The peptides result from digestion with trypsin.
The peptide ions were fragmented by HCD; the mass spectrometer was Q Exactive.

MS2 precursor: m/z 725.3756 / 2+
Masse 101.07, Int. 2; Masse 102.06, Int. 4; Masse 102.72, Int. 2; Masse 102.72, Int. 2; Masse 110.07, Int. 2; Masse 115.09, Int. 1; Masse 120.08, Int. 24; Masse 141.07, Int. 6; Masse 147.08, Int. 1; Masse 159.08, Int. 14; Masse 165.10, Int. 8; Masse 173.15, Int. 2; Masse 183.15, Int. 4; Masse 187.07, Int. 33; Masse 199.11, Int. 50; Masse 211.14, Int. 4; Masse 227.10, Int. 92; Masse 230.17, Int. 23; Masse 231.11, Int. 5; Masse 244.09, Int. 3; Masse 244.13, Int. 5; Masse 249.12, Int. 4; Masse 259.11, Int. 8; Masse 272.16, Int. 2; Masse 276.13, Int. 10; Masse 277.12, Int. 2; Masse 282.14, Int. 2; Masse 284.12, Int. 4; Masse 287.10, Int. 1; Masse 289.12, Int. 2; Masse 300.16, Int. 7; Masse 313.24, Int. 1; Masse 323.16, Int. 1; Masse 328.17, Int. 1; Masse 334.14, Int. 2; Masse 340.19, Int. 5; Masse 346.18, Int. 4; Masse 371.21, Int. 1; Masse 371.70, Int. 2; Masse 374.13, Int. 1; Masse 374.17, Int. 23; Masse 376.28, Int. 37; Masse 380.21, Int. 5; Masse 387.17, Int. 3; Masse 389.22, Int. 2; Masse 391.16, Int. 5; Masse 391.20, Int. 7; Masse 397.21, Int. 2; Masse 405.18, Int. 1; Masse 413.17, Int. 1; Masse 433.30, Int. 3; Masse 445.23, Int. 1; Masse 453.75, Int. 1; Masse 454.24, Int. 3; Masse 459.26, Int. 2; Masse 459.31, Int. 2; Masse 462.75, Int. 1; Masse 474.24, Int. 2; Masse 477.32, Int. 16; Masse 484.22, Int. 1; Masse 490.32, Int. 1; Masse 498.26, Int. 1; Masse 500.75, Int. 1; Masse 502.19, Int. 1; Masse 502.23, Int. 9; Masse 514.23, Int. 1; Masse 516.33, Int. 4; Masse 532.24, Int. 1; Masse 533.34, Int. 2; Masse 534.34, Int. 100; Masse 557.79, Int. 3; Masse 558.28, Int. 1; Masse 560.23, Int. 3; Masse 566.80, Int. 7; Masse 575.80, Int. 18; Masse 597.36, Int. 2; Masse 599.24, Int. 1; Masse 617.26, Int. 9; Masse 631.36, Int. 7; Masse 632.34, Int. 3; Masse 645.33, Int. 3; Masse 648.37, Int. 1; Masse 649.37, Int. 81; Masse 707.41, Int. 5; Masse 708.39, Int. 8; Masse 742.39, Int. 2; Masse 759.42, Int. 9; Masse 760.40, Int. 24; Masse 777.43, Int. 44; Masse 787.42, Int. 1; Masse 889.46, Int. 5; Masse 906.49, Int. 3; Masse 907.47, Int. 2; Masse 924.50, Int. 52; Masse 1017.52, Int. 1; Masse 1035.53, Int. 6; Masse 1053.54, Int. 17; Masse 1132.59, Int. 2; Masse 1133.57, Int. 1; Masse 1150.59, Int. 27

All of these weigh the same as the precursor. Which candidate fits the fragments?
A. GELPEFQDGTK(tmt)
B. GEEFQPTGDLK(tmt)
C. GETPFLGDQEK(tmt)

Option A. Totals of matched b and y ions: 15 for A, 3 for B and 5 for C.

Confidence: confident, 99%
Annotation: {"101.07": "Imm-Q", "102.06": "Imm-E", "120.08": "Imm-F", "159.08": "a2", "183.15": "LP-CO internal", "187.07": "b2", "199.11": "PE-CO internal", "211.14": "LP internal", "227.10": "PE internal", "230.17": "tag ion", "244.09": "QD internal", "249.12": "EF-CO internal", "259.11": "EF-H2O internal", "272.16": "a3", "276.13": "FQ internal", "277.12": "EF internal", "282.14": "b3-H2O", "300.16": "b3", "340.19": "ELP internal", "374.17": "PEF internal", "376.28": "y1", "380.21": "y5-H2O++", "387.17": "EFQ-H2O internal", "389.22": "y5++", "391.16": "FQD internal", "397.21": "b4", "405.18": "EFQ internal", "453.75": "y6-H2O++", "454.24": "y6-NH3++", "459.31": "y2-H2O", "462.75": "y6++", "477.32": "y2", "502.23": "PEFQ internal", "516.33": "y3-H2O", "534.34": "y3", "566.80": "y8-H2O++", "575.80": "y8++", "617.26": "PEFQD internal", "631.36": "y4-H2O", "632.34": "y9++", "649.37": "y4", "759.42": "y5-H2O", "760.40": "y5-NH3", "777.43": "y5", "906.49": "y6-H2O", "907.47": "y6-NH3", "924.50": "y6", "1035.53": "y7-H2O", "1053.54": "y7", "1132.59": "y8-H2O", "1133.57": "y8-NH3", "1150.59": "y8"}